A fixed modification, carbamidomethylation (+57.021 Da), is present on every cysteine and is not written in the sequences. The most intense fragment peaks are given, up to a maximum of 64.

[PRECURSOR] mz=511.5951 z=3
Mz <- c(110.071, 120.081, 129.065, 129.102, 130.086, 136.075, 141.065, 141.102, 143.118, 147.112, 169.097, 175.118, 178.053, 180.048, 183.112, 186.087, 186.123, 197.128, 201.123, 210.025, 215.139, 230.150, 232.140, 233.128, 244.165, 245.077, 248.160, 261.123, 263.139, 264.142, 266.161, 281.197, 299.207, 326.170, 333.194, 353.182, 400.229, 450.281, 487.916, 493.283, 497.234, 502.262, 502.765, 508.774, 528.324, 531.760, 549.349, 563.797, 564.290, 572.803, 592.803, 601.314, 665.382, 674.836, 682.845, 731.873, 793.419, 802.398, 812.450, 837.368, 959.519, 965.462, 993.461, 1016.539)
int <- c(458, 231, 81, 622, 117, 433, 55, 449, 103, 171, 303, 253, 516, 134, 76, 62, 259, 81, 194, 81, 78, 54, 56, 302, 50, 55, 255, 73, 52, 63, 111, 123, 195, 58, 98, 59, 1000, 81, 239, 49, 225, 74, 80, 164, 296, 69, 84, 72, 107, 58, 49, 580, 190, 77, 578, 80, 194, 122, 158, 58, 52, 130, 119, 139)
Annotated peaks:
- 175.118: y1 +R
- 232.140: y2 +G
- 400.229: y4 +PA
- 528.324: y5 +K
- 665.382: y6 +H
- 333.194: y6^2
- 812.450: y7 +F
- 959.519: y8 +F
- 1016.539: y9 +G
- 508.774: y9^2
- 572.803: y10^2 +Q
- 601.314: y11^2 +G
- 682.845: y12^2 +Y
- 487.916: y13^3 +P
- 169.097: b2 +AP
- 564.290: y10-NH3^2
- 592.803: y11-NH3^2
- 141.102: a2
- 129.065: internal AG
- 186.087: internal GQ
- 233.128: internal PY-CO
- 261.123: internal PY
- 266.161: internal HK
- 110.071: immonium H
- 120.081: immonium F
- 136.075: immonium Y
Candidate sequences:
  APYGQGFFHKPAGR | 99%
Molecular formula: C72H101N21O17; Share of listed intensity explained: 57%; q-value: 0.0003; Precursor neutral mass: 1531.763 Da; Order not shown by the fragments: P11-A12

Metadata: The sample: organism: Brassica napus; material: rapeseed protein isolate; extract: alkaline extraction, acid precipitation, soluble at pH 7.2, ultrafiltration 3 kDa. The sample was digested using trypsin. Setup: Orbitrap Exploris 480, HCD.